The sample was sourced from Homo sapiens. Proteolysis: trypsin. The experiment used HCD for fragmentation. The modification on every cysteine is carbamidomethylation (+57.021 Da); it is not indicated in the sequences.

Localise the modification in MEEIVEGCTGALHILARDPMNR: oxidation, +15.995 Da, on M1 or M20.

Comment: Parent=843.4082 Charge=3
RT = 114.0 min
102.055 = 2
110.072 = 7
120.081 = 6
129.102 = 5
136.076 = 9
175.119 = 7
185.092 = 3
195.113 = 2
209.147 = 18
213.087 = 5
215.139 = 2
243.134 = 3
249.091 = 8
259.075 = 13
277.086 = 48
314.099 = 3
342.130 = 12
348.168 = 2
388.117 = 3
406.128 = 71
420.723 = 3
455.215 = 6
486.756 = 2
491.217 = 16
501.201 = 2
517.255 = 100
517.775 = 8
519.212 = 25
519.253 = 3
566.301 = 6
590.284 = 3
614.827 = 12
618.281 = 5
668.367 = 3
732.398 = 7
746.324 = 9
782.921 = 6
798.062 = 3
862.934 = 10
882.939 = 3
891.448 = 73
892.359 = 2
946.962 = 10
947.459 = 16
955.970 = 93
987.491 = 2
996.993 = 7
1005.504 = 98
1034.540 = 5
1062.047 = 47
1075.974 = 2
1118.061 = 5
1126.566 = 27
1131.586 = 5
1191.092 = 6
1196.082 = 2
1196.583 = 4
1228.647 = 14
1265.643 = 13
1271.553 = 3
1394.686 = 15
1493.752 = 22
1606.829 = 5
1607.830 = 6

The modification is on M1: M(+15.99)EEIVEGCTGALHILARDPMNR. M1 fits y4+ at 517.255, y17++ at 955.970 and y18++ at 1005.504; the alternative, M20, fails to.

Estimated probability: 0.99
Ion assignments: 175.12 -> y1+ | 517.26 -> y4+ | 486.76 -> y8++ | 668.37 -> y11++ | 732.40 -> y13++ | 782.92 -> y14++ | 862.93 -> y15++ | 891.45 -> y16++ | 955.97 -> y17++ | 1005.50 -> y18++ | 1062.05 -> y19++ | 1126.57 -> y20++ | 1191.09 -> y21++ | 277.09 -> b2+ | 406.13 -> b3+ | 519.21 -> b4+ | 618.28 -> b5+ | 882.94 -> y16-NH3++ | 946.96 -> y17-H2O++ | 947.46 -> y17-NH3++ | 996.99 -> y18-NH3++ | 1118.06 -> y20-NH3++ | 213.09 -> b2-CH4SO+ | 259.08 -> b2-H2O+ | 342.13 -> b3-CH4SO+ | 388.12 -> b3-H2O+ | 455.22 -> b4-CH4SO+ | 501.20 -> b4-H2O+ | 249.09 -> a2+ | 491.22 -> a4+ | 590.28 -> a5+ | 215.14 -> int EI-CO | 243.13 -> int EI | 102.06 -> immonium E | 110.07 -> immonium H